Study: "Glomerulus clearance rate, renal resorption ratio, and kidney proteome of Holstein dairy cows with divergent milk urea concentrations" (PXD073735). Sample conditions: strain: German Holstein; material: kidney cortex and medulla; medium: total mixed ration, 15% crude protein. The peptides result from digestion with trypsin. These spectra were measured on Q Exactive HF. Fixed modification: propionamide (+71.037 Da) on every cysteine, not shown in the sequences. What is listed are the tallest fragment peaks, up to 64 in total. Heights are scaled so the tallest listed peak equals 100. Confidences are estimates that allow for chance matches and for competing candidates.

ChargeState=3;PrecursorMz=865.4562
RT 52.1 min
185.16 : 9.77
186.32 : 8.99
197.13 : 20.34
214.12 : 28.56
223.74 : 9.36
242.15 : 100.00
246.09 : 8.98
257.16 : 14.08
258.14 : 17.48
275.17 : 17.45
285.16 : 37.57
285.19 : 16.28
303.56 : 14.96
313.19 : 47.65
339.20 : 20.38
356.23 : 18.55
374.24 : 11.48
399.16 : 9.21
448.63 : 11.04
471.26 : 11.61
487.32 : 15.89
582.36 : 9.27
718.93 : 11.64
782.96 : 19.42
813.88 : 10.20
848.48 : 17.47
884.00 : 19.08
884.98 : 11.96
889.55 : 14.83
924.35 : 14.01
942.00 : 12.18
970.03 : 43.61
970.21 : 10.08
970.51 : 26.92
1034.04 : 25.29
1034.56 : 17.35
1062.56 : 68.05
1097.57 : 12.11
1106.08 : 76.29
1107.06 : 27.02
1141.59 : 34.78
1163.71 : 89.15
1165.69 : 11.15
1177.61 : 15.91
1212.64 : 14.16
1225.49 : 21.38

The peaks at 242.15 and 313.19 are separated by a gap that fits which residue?
It works out to 71.04, which fits alanine (A) (residue mass 71.04).

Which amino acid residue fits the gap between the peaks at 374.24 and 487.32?
Taking the difference yields 113.08, in agreement with leucine or isoleucine (L/I), residue mass 113.08.

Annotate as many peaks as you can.
y2 +QK = 275.17, y3 +V = 374.24, y4 +L = 487.32, y11 = 1163.71, y11++ = 582.36, y15++ = 782.96, y16++ +M = 848.48, y17++ +A = 884.00, y19++ +GD = 970.03, y21++ +GA = 1034.04, y22++ +G = 1062.56, y23++ +S = 1106.08, y24++ +A = 1141.59, y26++ +AA = 1212.64, b3 +AVA = 242.15, b4 +A = 313.19, b6 +AS = 471.26, y2-H2O = 257.16, y2-NH3 = 258.14, y3-H2O = 356.23, y5-NH3++ = 285.19, y23-NH3++ = 1097.57, int(PV) = 197.13, int(AAA) = 214.12

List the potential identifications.
AVAAASGGAGDAMESGKPGPVQVVLVQK
Est. probability: 0.99

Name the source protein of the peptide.
ATL3 protein (ATL3, A5PJD6), residues 7 to 34.

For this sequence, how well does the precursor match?
Calculation gives m/z 865.4584, hence an error of -2.5 ppm.

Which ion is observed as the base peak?
Ion: b3. m/z: 242.15. Corresponds to the first 3 residues (AVA), charge 1+.

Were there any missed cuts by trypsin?
There are none.